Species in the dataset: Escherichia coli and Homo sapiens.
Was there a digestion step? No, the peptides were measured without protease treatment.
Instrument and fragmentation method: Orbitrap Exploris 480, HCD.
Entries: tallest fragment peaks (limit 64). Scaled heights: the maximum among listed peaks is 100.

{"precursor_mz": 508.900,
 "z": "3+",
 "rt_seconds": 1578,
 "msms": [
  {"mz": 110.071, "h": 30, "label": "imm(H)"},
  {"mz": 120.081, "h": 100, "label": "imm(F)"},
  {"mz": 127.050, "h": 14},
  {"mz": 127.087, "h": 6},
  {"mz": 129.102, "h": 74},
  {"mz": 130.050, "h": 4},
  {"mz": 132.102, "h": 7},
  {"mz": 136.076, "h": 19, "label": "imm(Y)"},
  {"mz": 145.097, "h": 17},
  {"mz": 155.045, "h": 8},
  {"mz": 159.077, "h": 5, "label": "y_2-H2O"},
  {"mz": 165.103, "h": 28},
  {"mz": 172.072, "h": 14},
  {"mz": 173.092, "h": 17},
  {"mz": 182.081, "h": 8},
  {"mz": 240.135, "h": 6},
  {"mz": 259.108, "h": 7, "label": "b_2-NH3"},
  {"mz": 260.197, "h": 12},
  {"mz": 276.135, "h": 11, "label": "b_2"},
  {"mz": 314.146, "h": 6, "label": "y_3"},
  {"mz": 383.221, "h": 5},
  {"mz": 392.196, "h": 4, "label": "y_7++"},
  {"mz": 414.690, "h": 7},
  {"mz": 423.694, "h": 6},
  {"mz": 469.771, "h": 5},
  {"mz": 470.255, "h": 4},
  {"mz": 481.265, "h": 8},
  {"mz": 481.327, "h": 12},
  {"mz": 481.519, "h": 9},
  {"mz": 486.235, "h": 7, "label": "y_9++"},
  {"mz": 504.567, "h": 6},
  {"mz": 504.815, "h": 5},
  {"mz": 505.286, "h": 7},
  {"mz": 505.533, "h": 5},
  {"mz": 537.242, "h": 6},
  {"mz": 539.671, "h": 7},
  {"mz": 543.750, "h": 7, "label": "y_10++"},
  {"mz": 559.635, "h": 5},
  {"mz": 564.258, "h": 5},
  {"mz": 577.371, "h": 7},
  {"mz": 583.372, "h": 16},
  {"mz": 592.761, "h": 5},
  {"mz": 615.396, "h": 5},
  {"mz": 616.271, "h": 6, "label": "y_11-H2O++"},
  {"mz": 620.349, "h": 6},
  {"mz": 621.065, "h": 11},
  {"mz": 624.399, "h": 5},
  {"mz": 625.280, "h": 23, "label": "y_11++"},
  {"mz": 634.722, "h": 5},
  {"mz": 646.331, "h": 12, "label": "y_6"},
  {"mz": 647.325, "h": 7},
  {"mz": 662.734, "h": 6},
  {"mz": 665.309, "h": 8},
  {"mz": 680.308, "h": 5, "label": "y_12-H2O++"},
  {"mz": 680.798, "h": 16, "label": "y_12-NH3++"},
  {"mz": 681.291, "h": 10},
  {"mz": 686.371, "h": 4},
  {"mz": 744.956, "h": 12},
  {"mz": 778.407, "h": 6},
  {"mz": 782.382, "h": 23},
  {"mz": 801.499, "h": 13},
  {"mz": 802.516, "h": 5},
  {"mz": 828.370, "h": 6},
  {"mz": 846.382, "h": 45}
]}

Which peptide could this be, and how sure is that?
FQYDSTHGKFHGT
ID confidence: 0.99
Lower-ranked matches: -

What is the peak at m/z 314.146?
m/z 314.146: y_3, the last 3 residues (HGT), charge 1+.